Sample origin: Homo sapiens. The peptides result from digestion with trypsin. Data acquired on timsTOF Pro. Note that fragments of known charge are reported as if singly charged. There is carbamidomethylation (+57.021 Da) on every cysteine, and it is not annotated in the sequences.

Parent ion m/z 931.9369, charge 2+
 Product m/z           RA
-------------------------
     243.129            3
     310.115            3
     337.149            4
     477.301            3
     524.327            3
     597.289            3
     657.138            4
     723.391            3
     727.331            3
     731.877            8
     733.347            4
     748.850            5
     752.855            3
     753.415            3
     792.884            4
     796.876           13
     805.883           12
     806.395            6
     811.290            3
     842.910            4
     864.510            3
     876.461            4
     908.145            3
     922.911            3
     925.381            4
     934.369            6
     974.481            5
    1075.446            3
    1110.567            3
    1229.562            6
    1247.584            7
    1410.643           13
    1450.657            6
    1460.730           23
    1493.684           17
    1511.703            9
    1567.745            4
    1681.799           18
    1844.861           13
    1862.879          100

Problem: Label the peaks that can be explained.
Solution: y13++ 748.850, b6 723.391, b8 974.481, b11 1247.584, b12 1410.643, b13 1511.703, b14++ 805.883, b15 1681.799, b11-H2O 1229.562, b13-H2O 1493.684, b14-H2O++ 796.876, p 1862.879, int. HDG 310.115

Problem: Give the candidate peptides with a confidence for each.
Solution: KTHIQDNHDGTYTVAY
Confidence: 0.99

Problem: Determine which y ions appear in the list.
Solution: y13.